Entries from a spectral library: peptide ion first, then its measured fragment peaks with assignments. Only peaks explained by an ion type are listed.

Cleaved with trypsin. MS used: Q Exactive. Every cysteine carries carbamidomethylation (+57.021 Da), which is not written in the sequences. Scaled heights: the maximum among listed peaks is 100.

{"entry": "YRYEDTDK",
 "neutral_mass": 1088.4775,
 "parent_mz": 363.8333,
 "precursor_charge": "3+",
 "ions": [[102.054,13,"imm E"],[112.087,2,"imm R-NH3"],[129.102,29,"y1-H2O+"],[130.086,20,"y1-NH3+"],[136.075,100,"imm Y"],[147.112,21,"y1+"],[189.086,2,"internal-DT-CO"],[199.071,2,"internal-DT-H2O"],[217.081,2,"internal-DT"],[262.139,11,"y2+"],[292.175,2,"a2+"],[303.144,39,"b2-NH3+"],[320.171,26,"b2+"],[345.177,2,"y3-H2O+"],[455.238,3,"a3+"],[460.204,2,"y4-H2O+"],[478.215,4,"y4+"],[483.233,4,"b3+"],[564.237,4,"internal-RYED"],[584.277,2,"a4+"],[589.243,3,"y5-H2O+"],[612.279,3,"b4+"]]}
Posterior probability: 99%

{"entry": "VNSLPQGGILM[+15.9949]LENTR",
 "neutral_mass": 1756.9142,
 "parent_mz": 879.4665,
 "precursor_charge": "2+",
 "ions": [[175.119,6,"y1+"],[184.072,6,"internal-NS-H2O"],[198.124,4,"internal-PQ-CO"],[202.082,7,"internal-NS"],[214.119,29,"b2+"],[226.119,20,"internal-PQ"],[283.141,54,"b3-H2O+"],[301.151,48,"b3+"],[390.210,4,"y3+"],[453.244,3,"internal-PQGGI"],[632.336,5,"y5+"],[640.851,6,"y12-CH4SO++"],[672.850,4,"y12++"],[715.374,4,"y6-CH4SO+"],[892.451,6,"y7+"],[1119.573,6,"y10+"],[1280.699,100,"y12-CH4SO+"]]}
Posterior probability: 99%

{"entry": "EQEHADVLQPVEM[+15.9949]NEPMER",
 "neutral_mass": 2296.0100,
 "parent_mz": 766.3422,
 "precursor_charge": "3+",
 "ions": [[101.070,28,"imm Q"],[102.055,7,"a1+"],[110.071,19,"imm H"],[169.133,60,"internal-PV-CO"],[175.118,22,"y1+"],[197.128,20,"internal-PV"],[258.108,4,"b2+"],[324.129,9,"internal-HAD"],[326.170,18,"internal-PVE"],[453.178,4,"y7-NH3++"],[506.198,11,"b4-H2O+"],[515.223,11,"y4-NH3+"],[532.254,100,"y4+"],[595.245,8,"b5+"],[661.296,10,"y5+"],[692.261,31,"b6-H2O+"],[710.270,51,"b6+"],[775.336,34,"y6+"],[781.341,11,"a7+"],[791.329,21,"b7-H2O+"],[809.339,87,"b7+"],[1050.479,25,"b9+"],[1086.481,8,"y9-CH4SO+"],[1183.536,72,"y10-CH4SO+"],[1247.532,39,"y10+"]]}
Posterior probability: 99%

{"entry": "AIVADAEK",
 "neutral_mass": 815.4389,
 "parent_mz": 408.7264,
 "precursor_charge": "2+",
 "ions": [[129.102,92,"y1-H2O+"],[130.086,29,"y1-NH3+"],[147.113,36,"y1+"],[157.133,100,"a2+"],[185.128,26,"b2+"],[258.109,7,"internal-ADA"],[258.144,18,"y2-H2O+"],[276.152,8,"y2+"],[286.141,6,"internal-VAD"],[316.114,7,"internal-DAE"],[347.192,11,"y3+"],[357.174,6,"internal-VADA"],[462.218,11,"y4+"],[533.256,13,"y5+"],[632.319,38,"y6+"]]}
Posterior probability: 99%

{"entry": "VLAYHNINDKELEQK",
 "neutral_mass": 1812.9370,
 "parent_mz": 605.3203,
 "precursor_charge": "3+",
 "ions": [[129.103,54,"y1-H2O+"],[130.087,16,"y1-NH3+"],[136.076,33,"imm Y"],[147.113,20,"y1+"],[157.134,5,"internal-LA-CO"],[185.129,5,"internal-LA"],[185.165,100,"a2+"],[200.140,3,"internal-NI-CO"],[213.160,49,"b2+"],[215.139,6,"internal-EL-CO"],[228.135,7,"internal-NI"],[243.134,5,"internal-EL"],[252.110,22,"internal-HN"],[257.161,20,"y2-H2O+"],[258.145,36,"y2-NH3+"],[273.135,9,"internal-YH-CO"],[275.171,19,"y2+"],[284.197,10,"b3+"],[301.130,30,"internal-YH"],[365.193,6,"internal-HNI"],[372.167,37,"internal-AYH"],[386.203,18,"y3-H2O+"],[404.216,8,"y3+"],[415.173,7,"internal-YHN"],[479.235,3,"internal-HNIN"],[486.211,28,"internal-AYHN"],[517.298,19,"y4+"],[615.819,8,"y10++"],[628.331,4,"y5-H2O+"],[646.343,24,"y5+"],[675.344,4,"y11-H2O++"],[698.367,5,"b6+"],[774.435,15,"y6+"],[792.890,5,"y13-NH3++"],[889.462,5,"y7+"],[986.484,15,"y8-NH3+"],[1003.505,35,"y8+"],[1099.563,5,"y9-NH3+"],[1116.580,11,"y9+"],[1117.593,14,"y9+ 13C"],[1212.629,4,"y10-H2O+"],[1213.611,25,"y10-NH3+"],[1230.636,56,"y10+"],[1350.671,21,"y11-NH3+"],[1367.693,91,"y11+"],[1530.764,12,"y12+"],[1601.792,55,"y13+"],[1714.888,12,"y14+"]]}
Posterior probability: 99%